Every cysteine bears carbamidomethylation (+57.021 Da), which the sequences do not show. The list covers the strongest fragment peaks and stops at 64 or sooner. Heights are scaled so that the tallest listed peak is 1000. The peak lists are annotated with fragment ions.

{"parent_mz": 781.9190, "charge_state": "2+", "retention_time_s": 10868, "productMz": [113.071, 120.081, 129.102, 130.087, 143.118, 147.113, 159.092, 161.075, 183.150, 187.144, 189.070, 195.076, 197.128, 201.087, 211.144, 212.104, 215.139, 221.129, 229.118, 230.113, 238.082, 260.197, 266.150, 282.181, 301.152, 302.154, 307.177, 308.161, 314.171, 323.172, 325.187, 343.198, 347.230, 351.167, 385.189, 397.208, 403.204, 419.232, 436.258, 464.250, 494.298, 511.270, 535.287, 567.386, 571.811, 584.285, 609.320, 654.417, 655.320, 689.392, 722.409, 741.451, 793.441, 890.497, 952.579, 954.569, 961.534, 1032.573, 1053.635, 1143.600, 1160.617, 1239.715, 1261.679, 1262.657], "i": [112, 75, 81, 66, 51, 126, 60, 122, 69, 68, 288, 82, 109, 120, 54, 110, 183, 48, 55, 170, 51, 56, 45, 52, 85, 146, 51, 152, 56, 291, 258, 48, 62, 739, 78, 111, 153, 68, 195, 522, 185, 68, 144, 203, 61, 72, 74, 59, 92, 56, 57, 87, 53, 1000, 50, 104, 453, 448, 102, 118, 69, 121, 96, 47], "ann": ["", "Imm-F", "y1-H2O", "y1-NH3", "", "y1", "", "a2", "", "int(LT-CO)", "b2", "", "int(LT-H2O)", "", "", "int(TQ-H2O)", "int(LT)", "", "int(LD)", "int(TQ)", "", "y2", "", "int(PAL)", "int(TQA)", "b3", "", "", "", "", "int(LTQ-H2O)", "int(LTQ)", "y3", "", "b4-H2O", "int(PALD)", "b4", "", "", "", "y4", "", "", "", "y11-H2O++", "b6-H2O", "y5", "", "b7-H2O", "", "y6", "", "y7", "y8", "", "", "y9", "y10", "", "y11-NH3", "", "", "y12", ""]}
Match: GMLTQAAPALDFSLK 99%
PTMs: none; Precursor mass error: +3.9 ppm; Source protein: Nicotinate-nucleotide pyrophosphorylase [carboxylating] (QPRT, Q15274); Location: 270-284; Organism: Homo sapiens

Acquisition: Derived from Homo sapiens. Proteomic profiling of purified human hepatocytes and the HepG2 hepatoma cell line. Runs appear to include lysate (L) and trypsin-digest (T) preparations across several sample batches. Sample conditions: method: Q Exactive, LC-MS/MS. Tandem mass spectra were obtained by HCD.